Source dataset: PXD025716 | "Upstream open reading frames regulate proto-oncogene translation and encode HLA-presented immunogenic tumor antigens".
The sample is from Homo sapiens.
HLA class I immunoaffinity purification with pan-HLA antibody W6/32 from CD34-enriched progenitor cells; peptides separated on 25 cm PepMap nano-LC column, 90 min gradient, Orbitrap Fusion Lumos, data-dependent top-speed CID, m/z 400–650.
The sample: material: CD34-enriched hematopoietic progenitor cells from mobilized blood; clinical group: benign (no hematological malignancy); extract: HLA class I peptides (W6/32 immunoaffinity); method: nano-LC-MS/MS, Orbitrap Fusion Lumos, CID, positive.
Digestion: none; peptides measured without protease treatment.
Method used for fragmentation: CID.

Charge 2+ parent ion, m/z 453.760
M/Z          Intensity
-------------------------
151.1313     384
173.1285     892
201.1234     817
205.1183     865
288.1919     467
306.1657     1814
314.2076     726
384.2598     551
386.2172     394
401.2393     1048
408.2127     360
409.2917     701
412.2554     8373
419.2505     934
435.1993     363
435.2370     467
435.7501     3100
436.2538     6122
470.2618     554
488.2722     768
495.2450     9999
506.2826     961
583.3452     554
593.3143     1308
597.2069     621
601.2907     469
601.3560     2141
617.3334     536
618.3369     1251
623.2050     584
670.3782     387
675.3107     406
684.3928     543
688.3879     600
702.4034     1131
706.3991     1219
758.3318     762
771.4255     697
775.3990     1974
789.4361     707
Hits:
1. SILSSLTSV: 99%
Chemical formula: C39H71N9O15 | Calculated mass: 905.5070 Da | Protein: Regulation of nuclear pre-mRNA domain-containing protein 2 (RPRD2, Q5VT52) | Position in protein: 458-466 | Taxon: Homo sapiens | Measured neutral mass: 905.505 Da
Fragment assignments:
  601.3560 b6
  306.1657 y3
  593.3143 y6
  706.3991 y7
  702.4034 b7
  401.2393 b4
  506.2826 y5
  419.2505 y4
  173.1285 a2
  205.1183 y2
  201.1234 b2
  488.2722 b5
  314.2076 b3
  789.4361 b8
  771.4255 b8-H2O
  688.3879 y7-H2O
  470.2618 b5-H2O
  583.3452 b6-H2O
  684.3928 b7-H2O
Probable second peptide in the scan: ALAGVSFEI/2 at m/z 453.75, with y3 408.2127, b5 412.2554, y4 495.2450, b8 775.3990